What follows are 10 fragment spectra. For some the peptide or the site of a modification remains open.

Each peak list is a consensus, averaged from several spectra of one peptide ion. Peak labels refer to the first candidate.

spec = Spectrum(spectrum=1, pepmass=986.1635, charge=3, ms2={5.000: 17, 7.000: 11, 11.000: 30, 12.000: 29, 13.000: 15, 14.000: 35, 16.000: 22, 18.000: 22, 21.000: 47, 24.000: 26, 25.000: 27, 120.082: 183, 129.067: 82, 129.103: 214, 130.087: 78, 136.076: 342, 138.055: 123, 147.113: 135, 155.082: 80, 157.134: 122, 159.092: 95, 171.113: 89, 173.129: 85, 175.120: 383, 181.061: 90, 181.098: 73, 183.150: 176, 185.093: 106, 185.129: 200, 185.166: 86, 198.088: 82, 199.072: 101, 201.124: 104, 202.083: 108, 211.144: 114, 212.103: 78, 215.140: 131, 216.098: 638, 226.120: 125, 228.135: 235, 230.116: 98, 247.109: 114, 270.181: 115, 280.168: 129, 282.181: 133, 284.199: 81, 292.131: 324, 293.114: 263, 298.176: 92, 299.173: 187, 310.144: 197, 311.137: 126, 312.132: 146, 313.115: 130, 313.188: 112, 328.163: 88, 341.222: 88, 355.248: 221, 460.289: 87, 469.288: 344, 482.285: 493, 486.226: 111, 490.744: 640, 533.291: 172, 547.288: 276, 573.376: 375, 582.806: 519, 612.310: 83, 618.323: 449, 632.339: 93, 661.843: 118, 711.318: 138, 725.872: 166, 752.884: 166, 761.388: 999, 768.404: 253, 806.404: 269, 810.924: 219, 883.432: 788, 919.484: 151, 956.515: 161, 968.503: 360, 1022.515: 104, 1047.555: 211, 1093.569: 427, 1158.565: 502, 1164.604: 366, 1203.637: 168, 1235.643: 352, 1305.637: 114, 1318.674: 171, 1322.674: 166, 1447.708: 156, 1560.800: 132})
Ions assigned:
b2-NH3^2	120.082
immonium Y	136.076
int IA-CO	157.134
int AV	171.113
int LS-CO	173.129
int PI-CO	183.150
int PS	185.093
int IA	185.129
int SQ-H2O	198.088
int LS	201.124
int NS	202.083
int PI	211.144
int NP	212.103
int SQ	216.098
int AAS	230.116
int AVV	270.181
int PIA	282.181
y2-H2O	292.131
y2-NH3	293.114
int QAV	299.173
y2	310.144
int VVN	313.188
int QAQ	328.163
b3	355.248
b4	469.288
b9^2	490.744
b10^2	547.288
b11^2	582.806
b12^2	618.323
b13^2	661.843
b14^2	725.872
b15^2	761.388
b7	768.404
b16^2	810.924
b8	883.432
b10	1093.569
b11	1164.604
b12	1235.643
b13-NH3	1305.637
b13	1322.674
Assignment: RVVNPSDDPIAASQAVVLSQAQAQNSQY
Probability correct: 90%
Calculated mass: 2955.4686 Da
Protein: Flagellar hook-associated protein 3 (flgL, P29744)
Order not shown by the fragments: R1-V3, P5-D7, V17-S26, Q27-Y28

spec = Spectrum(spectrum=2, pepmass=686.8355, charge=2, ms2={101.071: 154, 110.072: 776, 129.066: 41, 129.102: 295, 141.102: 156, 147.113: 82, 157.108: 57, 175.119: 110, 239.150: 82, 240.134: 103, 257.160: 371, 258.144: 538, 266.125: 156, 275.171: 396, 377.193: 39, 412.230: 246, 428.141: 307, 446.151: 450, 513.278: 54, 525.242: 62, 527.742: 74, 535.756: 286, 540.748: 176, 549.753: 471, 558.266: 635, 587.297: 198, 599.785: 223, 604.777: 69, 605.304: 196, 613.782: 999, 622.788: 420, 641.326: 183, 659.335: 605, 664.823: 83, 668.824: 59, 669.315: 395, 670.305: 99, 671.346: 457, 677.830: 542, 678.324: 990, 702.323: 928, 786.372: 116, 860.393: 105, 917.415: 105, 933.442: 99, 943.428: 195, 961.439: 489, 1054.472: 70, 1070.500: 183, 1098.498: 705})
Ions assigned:
immonium Q	101.071
immonium H	110.072
y1-H2O	129.102
y1	147.113
y2-H2O	257.160
y2-NH3	258.144
int HQ	266.125
y2	275.171
y3	412.230
y4	513.278
b10-H2O^2	540.748
b10^2	549.753
b5	587.297
y11-H2O^2	599.785
b11-H2O^2	604.777
b11^2	613.782
y6	671.346
prec-H2O^2	677.830
prec-NH3^2	678.324
b6	702.323
y7	786.372
b8	860.393
a9	933.442
b9-H2O	943.428
b9	961.439
a10	1070.500
b10	1098.498
Assignment: RIGMEN[Deamidated]GTTHQK
Probability correct: 99%
Calculated mass: 1371.6565 Da
Protein: ABC transporter arginine-binding protein 1 (artJ, P30860)
Order not shown by the fragments: R1-E5, G7-T8

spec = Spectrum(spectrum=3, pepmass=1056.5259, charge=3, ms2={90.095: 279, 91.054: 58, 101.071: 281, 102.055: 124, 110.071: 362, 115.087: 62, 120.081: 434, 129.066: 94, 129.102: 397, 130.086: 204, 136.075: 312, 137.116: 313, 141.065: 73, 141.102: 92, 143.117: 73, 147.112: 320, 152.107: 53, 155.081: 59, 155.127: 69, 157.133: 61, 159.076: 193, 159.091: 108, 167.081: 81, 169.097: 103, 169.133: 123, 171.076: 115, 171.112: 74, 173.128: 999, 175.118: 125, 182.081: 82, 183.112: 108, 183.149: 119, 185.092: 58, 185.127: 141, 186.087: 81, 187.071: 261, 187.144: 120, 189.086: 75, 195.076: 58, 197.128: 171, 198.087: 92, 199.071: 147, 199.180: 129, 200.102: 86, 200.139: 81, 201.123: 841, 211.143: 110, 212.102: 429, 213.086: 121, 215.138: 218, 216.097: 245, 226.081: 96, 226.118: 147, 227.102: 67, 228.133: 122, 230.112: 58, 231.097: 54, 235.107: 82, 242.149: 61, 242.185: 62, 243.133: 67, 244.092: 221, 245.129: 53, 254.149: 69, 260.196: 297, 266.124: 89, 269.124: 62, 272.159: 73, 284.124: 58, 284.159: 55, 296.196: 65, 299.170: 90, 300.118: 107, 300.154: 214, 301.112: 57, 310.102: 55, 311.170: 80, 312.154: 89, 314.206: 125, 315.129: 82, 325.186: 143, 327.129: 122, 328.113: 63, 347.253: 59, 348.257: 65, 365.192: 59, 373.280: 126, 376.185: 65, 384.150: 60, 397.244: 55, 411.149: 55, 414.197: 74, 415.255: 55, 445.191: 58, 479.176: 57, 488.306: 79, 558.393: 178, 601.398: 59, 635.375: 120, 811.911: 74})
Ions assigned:
immonium Q	101.071
immonium E	102.055
immonium F	120.081
y1-H2O	129.102
y1-NH3	130.086
y1	147.112
a2	173.128
b2-H2O	183.112
y3^2	187.144
b2	201.123
y2-H2O	242.185
y2	260.196
b3-H2O	296.196
b3	314.206
y3	373.280
int FDI	376.185
b4-H2O	397.244
b4	415.255
int SELD	445.191
int TDFD	479.176
y4	488.306
y5	635.375
y13^2	811.911
Assignment: SLLTN[Deamidated]ETSELDLLDQRPFDQTDFDILK
Probability correct: 90%
Calculated mass: 3166.5558 Da
Protein: Uncharacterized protein YheO (yheO, P64624)
Order not shown by the fragments: S1-L2, N5-D14, Q15-D22

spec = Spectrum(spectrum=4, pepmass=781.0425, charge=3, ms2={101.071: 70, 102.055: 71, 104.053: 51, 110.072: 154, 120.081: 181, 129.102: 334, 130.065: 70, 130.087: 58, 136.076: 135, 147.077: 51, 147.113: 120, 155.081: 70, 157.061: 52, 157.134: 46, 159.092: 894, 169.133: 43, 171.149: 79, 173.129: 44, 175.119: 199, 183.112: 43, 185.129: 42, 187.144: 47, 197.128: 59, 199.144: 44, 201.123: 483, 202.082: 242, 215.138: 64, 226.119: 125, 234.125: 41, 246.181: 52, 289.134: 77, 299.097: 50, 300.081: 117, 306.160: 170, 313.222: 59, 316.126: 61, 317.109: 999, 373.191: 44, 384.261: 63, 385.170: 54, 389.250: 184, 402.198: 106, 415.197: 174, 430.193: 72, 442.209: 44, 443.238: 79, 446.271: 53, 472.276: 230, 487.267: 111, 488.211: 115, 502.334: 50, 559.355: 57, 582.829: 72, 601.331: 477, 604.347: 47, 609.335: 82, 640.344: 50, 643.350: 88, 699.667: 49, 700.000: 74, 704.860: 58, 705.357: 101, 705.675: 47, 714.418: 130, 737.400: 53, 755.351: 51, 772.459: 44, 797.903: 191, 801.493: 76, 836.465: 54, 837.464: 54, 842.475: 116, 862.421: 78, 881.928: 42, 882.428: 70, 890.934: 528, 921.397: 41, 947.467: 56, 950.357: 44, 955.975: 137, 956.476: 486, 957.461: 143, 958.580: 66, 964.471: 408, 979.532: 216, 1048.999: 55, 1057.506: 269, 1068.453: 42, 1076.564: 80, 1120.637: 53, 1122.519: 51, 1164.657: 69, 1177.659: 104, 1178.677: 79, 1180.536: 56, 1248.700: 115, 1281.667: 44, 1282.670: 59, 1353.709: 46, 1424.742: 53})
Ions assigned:
immonium Q	101.071
immonium E	102.055
immonium M	104.053
immonium H	110.072
immonium F	120.081
y1-H2O	129.102
y1-NH3	130.087
y1	147.113
b2	202.082
int PGA	226.119
y2	246.181
b3-H2O	299.097
b3-NH3	300.081
b3	317.109
int PGAF	373.191
a4	402.198
b4	430.193
y4	472.276
int PGAFD	488.211
y5	609.335
y6	737.400
y7	836.465
y7 M+1	837.464
y18-H2O^2	947.467
y18^2	956.476
Assignment: SNDIPGAFDAAN[Deamidated]SMLVQHPEVK
Probability correct: 99%
Calculated mass: 2340.1056 Da
Protein: L-arabinose-binding periplasmic protein (araF, P02924)
Order not shown by the fragments: S1-N2, P5-L15, P19-E20

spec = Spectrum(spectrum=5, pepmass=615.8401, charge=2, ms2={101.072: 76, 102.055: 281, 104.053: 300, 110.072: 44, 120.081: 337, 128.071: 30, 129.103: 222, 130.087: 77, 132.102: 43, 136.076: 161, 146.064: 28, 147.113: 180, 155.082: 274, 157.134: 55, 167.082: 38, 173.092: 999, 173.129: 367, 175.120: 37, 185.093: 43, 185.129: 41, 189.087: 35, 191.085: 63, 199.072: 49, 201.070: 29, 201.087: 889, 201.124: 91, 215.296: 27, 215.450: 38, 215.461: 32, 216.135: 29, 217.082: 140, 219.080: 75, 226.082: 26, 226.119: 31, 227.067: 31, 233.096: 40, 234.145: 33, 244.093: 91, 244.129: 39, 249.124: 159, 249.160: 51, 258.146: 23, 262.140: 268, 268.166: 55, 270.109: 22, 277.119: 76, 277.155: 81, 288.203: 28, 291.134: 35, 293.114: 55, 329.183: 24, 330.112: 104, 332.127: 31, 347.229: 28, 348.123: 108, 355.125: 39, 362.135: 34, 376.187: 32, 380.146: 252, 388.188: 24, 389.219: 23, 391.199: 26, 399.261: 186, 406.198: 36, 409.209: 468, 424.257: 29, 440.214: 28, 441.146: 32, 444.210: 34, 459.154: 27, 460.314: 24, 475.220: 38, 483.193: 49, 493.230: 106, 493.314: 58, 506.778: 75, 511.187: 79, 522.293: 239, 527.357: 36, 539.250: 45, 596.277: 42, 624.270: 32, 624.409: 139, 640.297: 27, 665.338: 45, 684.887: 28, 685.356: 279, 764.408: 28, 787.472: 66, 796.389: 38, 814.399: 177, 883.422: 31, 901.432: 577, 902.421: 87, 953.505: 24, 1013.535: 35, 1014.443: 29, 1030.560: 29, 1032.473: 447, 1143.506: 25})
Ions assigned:
immonium Q	101.072
y1	132.102
immonium Y	136.076
a2	173.129
b2	201.124
b3	329.183
y4	399.261
b4	444.210
y9-H2O^2	506.778
y5	527.357
y6	624.409
y7	787.472
y9-NH3	1013.535
y9	1030.560
Assignment: SIQDYPKPGIL
Probability correct: 90%
Calculated mass: 1229.6656 Da
Protein: Adenine phosphoribosyltransferase (apt, P69503)
Order not shown by the fragments: S1-I2, P8-I10

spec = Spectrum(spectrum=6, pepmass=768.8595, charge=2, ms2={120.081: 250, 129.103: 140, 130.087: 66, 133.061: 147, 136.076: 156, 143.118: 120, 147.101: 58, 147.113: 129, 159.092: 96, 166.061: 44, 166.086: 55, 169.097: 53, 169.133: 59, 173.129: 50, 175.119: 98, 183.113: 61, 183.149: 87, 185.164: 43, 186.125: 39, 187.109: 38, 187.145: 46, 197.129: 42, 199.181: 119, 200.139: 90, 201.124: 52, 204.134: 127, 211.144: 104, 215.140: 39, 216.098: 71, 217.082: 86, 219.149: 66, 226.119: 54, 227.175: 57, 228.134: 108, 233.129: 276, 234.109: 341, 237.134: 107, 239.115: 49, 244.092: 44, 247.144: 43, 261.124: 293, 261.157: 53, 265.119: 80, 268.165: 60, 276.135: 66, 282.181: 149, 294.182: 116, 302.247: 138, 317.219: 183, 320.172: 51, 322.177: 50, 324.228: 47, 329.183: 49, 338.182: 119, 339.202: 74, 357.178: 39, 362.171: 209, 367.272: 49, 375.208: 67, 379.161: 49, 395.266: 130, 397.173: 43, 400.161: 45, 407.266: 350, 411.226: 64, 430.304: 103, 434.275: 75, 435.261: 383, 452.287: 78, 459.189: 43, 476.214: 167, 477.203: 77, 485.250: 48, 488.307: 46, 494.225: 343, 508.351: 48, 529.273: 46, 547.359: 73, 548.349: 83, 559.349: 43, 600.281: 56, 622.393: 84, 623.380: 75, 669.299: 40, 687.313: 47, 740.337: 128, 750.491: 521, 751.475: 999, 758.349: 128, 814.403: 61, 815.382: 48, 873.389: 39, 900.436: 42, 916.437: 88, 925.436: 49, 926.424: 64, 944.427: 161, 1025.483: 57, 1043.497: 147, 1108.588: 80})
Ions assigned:
immonium F	120.081
y1	133.061
immonium Y	136.076
immonium W	159.092
a2	173.129
b2-H2O	183.113
b2	201.124
y2-H2O	216.098
y2-NH3	217.082
y2	234.109
b3-H2O	320.172
b3	338.182
int PYT	362.171
y3-H2O	379.161
y3	397.173
int HFD	400.161
y4-H2O	476.214
y4-NH3	477.203
b4	485.250
y4	494.225
b5	600.281
b6-H2O	669.299
b6	687.313
b7-H2O	740.337
b7	758.349
a8	916.437
b8-H2O	926.424
b8	944.427
b9-H2O	1025.483
b9	1043.497
Assignment: SIHFDSAWVPYTN
Probability correct: 99%
Calculated mass: 1535.7045 Da
Protein: Inducible lysine decarboxylase (cadA, P0A9H3)
Order not shown by the fragments: S1-I2

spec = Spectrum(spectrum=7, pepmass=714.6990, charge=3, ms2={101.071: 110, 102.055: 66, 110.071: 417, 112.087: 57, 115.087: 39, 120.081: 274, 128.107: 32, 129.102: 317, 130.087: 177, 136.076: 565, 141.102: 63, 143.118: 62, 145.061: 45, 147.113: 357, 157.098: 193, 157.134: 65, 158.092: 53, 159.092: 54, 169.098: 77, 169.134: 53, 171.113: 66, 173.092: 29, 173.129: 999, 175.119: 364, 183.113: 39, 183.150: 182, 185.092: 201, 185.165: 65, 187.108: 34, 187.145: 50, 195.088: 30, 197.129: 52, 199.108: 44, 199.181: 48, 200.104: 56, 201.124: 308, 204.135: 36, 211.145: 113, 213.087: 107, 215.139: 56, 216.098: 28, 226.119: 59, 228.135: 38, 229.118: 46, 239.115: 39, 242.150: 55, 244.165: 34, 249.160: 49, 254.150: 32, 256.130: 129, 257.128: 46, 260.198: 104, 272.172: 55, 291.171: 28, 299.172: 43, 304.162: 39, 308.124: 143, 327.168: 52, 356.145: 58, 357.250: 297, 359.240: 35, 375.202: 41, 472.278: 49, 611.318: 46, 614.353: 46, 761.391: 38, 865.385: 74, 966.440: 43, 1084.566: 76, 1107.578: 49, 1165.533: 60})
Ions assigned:
immonium Q	101.071
immonium H	110.071
y1-H2O	129.102
y1-NH3	130.087
immonium Y	136.076
int GL-CO	143.118
int SG	145.061
y1	147.113
int GL	171.113
a2	173.129
b2-H2O	183.113
int PI-CO	183.150
int DP-CO	185.092
int HG	195.088
int AQ	200.104
b2	201.124
int PI	211.145
int DP	213.087
int TH	239.115
int GLA	242.150
y2	260.198
int QGL	299.172
int SGY	308.124
b4-H2O	327.168
y3	357.250
y4	472.278
y12^2	611.318
y6	614.353
y15^2	761.391
y11	1084.566
Assignment: SLSGYIAQTHGDQGLAADPIK
Probability correct: 90%
Calculated mass: 2141.0753 Da
Protein: Glutamate synthase [NADPH] large chain (gltB, P09831)
Order not shown by the fragments: S1-L2, S3-I6, A7-T9, G11-L15

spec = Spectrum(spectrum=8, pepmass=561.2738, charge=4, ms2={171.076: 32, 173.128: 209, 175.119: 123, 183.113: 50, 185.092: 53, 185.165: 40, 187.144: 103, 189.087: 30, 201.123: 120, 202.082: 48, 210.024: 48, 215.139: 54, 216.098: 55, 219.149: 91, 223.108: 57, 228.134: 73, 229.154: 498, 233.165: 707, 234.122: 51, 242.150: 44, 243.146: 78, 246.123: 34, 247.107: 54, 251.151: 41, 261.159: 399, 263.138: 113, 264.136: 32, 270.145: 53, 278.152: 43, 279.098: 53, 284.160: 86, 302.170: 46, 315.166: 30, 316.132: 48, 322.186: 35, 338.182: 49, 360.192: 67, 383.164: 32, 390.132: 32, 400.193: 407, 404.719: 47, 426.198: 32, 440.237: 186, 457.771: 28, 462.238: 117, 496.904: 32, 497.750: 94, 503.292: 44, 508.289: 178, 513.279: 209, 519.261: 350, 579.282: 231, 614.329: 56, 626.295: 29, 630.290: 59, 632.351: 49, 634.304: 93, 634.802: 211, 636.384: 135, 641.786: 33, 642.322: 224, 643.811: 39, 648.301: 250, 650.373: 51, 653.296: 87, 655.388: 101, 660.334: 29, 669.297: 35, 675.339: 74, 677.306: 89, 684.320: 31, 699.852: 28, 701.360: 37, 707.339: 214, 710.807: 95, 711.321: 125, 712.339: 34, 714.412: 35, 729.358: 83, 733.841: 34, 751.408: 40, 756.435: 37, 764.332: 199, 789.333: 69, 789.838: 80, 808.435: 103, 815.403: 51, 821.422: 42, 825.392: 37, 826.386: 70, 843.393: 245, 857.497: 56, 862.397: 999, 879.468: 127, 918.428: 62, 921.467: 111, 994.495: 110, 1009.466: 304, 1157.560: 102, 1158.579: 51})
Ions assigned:
y1	175.119
y7^3	270.145
y2	338.182
b3-NH3	383.164
b3	400.193
y7^2	404.719
y8^2	440.237
y9^2	497.750
y4	508.289
b4	513.279
y10^2	579.282
a5	614.329
y11-H2O^2	634.304
y11-NH3^2	634.802
y5	636.384
b5	642.322
y12^2	699.852
a6	701.360
b6	729.358
y6	751.408
y7	808.435
y8	879.468
y9	994.495
y10	1157.560
y10 M+1	1158.579
Assignment: RQDIESN[Deamidated]LQYDAGDKGIYR
Probability correct: 80%
Alternative assignments: RQDIESNLQ[Deamidated]YDAGDKGIYR 15%
Localization is not certain.
Protein: Glutamine--fructose-6-phosphate aminotransferase [isomerizing] (glmS, P17169)

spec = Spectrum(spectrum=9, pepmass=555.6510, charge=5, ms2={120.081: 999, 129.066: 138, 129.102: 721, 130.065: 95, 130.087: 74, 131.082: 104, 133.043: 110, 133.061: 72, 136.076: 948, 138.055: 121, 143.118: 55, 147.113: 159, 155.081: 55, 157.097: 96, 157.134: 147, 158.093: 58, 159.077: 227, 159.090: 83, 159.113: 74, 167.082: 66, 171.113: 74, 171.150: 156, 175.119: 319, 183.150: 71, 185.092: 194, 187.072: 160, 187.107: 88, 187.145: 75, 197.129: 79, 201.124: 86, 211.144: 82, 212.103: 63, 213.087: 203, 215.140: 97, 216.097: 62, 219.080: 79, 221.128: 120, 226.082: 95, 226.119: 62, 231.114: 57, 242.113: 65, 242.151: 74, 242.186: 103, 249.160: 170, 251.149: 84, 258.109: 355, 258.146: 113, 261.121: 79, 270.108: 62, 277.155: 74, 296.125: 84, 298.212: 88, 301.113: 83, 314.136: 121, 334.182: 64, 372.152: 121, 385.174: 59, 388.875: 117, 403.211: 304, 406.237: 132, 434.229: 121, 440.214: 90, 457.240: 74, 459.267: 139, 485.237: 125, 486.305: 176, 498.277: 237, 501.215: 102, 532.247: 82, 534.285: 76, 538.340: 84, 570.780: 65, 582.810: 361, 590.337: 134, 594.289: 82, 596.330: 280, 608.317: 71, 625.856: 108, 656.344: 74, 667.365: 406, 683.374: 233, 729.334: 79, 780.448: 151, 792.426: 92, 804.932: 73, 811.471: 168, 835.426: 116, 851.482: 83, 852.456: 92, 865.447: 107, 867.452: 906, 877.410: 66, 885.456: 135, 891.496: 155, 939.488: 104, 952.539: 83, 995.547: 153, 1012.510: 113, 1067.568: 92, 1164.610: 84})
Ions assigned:
immonium F	120.081
a2	131.082
immonium C(cam)	133.043
y1-NH3	158.093
b2	159.077
y1	175.119
int PSG	242.113
b3-NH3	270.108
int PDT-H2O	296.125
int PDT	314.136
y6^2	334.182
int PDTA	385.174
y11^3	388.875
y4	459.267
int PSGMQ	501.215
y10^2	534.285
y11^2	582.810
y5	596.330
y12^2	656.344
y6	667.365
y7	780.448
y8	851.482
y9	952.539
y10	1067.568
y11	1164.610
Assignment: SAQDSAENC[Carbamidomethyl]PSGMQFPDTAIAHANVR
Probability correct: 90%
Calculated mass: 2773.2184 Da
Protein: Protein YjdN (yjdN, P16681)
Order not shown by the fragments: S1-A2, Q3-Q14, A23-V25

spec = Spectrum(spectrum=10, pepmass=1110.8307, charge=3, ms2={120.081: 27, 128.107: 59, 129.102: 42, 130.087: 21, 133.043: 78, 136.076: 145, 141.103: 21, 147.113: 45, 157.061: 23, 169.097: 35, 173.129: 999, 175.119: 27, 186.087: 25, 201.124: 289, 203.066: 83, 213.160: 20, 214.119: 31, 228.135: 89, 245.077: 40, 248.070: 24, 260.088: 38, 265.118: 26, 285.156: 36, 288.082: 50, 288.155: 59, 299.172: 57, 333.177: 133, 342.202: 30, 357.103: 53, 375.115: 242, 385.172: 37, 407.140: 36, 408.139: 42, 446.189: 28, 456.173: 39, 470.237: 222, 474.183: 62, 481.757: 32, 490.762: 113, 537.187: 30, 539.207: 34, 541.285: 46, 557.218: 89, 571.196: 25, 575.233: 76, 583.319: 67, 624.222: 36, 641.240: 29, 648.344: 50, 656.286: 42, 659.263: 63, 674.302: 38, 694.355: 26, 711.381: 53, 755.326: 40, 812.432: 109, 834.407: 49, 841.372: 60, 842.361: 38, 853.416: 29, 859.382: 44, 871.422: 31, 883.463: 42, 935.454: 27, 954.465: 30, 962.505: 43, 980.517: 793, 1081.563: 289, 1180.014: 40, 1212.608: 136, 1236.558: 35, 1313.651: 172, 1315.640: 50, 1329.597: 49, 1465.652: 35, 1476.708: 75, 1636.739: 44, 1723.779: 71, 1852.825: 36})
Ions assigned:
y1-H2O	129.102
y1-NH3	130.087
immonium C(cam)	133.043
immonium Y	136.076
int PA-CO	141.103
y1	147.113
int PA	169.097
a2	173.129
int NA	186.087
b2	201.124
int SD	203.066
int LV	213.160
int VN	214.119
int DE	245.077
int SC[Carbamidomethyl]	248.070
int SDG	260.088
int YT	265.118
int VNA	285.156
int DGD	288.082
b3	288.155
int NAL	299.172
y3	333.177
int SDGD	375.115
b4-H2O	385.172
int DEY	408.139
y4	470.237
y9-H2O^2	481.757
y9^2	490.762
int DEYE	537.187
y10^2	541.285
b6-H2O	557.218
b6	575.233
y5	583.319
int PATQIH	648.344
b7-H2O	656.286
b7	674.302
y6-NH3	694.355
y6	711.381
y7	812.432
b9-H2O	841.372
b9-NH3	842.361
b9	859.382
y8	883.463
b10-H2O	954.465
y9-H2O	962.505
y9	980.517
y10	1081.563
y20^2	1180.014
y11	1212.608
y21^2	1236.558
y12	1313.651
y13	1476.708
y14	1636.739
y15	1723.779
y16	1852.825
Assignment: SISDGDVNALVDEYESC[Carbamidomethyl]YTMTPATQIHGEK
Probability correct: 99%
Calculated mass: 3329.4704 Da
Order not shown by the fragments: S1-I2, D4-D6, N8-A9, V11-Y14, G28-E29

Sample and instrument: The sample material stems from Escherichia coli. Fragmentation method: HCD.